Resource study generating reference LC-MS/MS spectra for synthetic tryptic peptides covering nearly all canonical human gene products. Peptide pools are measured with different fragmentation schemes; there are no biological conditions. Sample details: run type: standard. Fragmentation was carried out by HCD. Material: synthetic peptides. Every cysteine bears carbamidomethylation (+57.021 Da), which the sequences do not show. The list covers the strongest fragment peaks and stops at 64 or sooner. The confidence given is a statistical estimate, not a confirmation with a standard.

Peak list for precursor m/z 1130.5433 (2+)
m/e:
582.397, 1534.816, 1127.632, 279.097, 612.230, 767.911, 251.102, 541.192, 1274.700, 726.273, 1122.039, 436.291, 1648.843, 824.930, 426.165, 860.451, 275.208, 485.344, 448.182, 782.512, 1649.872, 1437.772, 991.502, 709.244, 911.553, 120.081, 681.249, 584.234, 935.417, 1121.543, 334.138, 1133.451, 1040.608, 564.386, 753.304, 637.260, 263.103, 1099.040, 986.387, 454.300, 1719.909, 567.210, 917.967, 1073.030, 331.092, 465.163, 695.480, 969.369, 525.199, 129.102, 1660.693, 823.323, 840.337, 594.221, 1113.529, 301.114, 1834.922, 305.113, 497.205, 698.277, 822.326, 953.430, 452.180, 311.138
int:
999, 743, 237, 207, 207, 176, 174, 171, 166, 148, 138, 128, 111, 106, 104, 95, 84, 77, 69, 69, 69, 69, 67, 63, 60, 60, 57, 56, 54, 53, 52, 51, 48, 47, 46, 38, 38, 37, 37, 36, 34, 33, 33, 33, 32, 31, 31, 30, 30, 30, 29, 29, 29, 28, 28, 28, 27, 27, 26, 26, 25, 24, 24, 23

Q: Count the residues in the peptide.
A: 19 residues in total.

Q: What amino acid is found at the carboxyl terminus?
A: K, lysine.

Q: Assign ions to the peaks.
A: 275.21 (y2); 485.34 (y4); 582.40 (y5); 695.48 (y6); 782.51 (y7); 911.55 (y8); 1040.61 (y9); 1127.63 (y10); 1274.70 (y11); 1437.77 (y12); 1534.82 (y13); 767.91 (y13(2+)); 1648.84 (y14); 824.93 (y14(2+)); 1719.91 (y15); 860.45 (y15(2+)); 1834.92 (y16); 917.97 (y16(2+)); 991.50 (y17(2+)); 1073.03 (y18(2+)); 279.10 (b2); 426.17 (b3); 541.19 (b4); 612.23 (b5); 726.27 (b6); 823.32 (b7); 986.39 (b8); 1133.45 (b9); 129.10 (y1-H2O); 594.22 (b5-H2O); 709.24 (b6-NH3); 969.37 (b8-NH3); 1660.69 (b14-H2O); 251.10 (a2); 584.23 (a5); 698.28 (a6); 1121.54 (parent-H2O(2+)); 1122.04 (parent-NH3(2+)); 263.10 (internal FD); 301.11 (internal DAN); 311.14 (internal YF); 334.14 (internal FDA); 436.29 (internal PPIK); 448.18 (internal FDAN); 497.21 (internal YFDA); 753.30 (internal PYFSEE); 120.08 (immonium F)

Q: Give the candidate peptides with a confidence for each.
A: DYFDANPYFSEESLPPIKK (prob. 0.99)

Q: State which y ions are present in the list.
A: y2, y4, y5, y6, y7, y8, y9, y10, y11, y12, y13, y14, y15, y16, y17 and y18.